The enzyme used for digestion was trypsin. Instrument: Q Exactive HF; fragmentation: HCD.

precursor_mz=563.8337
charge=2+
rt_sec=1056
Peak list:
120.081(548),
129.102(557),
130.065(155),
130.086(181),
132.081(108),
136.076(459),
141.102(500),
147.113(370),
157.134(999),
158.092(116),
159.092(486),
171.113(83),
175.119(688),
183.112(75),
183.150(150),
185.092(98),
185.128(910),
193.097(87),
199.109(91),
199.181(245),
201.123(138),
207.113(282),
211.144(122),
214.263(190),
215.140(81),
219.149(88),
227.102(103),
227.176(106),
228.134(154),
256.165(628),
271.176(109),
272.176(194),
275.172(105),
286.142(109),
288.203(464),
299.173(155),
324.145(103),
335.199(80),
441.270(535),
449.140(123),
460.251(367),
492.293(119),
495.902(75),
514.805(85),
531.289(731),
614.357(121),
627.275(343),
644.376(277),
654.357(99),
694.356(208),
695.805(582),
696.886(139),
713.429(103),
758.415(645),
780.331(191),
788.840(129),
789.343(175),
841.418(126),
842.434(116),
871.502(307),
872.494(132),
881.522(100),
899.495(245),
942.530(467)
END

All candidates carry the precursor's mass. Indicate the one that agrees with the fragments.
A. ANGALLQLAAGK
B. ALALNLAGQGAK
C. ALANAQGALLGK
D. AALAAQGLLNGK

B, i.e. ALALNLAGQGAK.

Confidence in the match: high
Ion assignments:
m/z 147.113: y1
m/z 275.172: y3
m/z 460.251: y5
m/z 531.289: y6
m/z 644.376: y7
m/z 758.415: y8
m/z 871.502: y9
m/z 942.530: y10
m/z 185.128: b2
m/z 256.165: b3
m/z 129.102: y1-H2O
m/z 130.086: y1-NH3
m/z 201.123: y2-NH3
m/z 157.134: a2
m/z 299.173: internal ALN